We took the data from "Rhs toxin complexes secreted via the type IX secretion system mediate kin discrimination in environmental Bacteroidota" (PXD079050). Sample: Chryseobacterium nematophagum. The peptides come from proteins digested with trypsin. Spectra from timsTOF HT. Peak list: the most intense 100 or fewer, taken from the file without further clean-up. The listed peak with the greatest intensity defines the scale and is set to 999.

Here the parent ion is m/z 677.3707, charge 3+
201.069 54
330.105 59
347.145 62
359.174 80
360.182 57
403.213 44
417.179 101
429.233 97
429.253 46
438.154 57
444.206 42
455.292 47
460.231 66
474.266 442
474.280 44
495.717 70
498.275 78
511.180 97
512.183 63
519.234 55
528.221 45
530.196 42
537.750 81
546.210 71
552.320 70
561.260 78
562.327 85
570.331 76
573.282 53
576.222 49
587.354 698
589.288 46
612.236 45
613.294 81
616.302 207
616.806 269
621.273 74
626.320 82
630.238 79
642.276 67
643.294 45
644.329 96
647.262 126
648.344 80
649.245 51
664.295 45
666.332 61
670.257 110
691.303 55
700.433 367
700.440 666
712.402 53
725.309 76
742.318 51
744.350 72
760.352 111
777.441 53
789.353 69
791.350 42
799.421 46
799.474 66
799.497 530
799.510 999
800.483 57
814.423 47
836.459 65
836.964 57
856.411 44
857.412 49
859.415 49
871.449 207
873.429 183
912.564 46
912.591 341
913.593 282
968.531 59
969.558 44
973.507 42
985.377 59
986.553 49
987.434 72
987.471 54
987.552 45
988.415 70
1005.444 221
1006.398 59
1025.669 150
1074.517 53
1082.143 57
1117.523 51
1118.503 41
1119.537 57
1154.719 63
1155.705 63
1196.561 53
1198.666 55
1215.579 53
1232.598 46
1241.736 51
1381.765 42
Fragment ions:
mz,ion
587.354,y5
799.497,y7
474.266,y4
700.433,y6
912.591,y8
913.593,y8 M+1
1005.444,b10
1025.669,y9
359.174,b3
570.331,y5-NH3
987.434,b10-H2O
988.415,b10-NH3
789.353,b8
460.231,b4
836.459,y16++
1154.719,y10
836.964,y16++ M+1
777.441,y15-NH3++
1241.736,y11
444.206,NSEL internal
1118.503,b11
Ranked matches:
* NMITGASNSELIVILIDAR, 0.99
Modified residues: none | Monoisotopic mass: 2029.0878 Da | Precursor error: +1.2 ppm | Intensity explained: 35% | Backbone bonds with an ion: 10 of 18 | Neutral mass: 2029.090 Da | Stretches of unproven order: N1-I3, G5-N8, I16-R19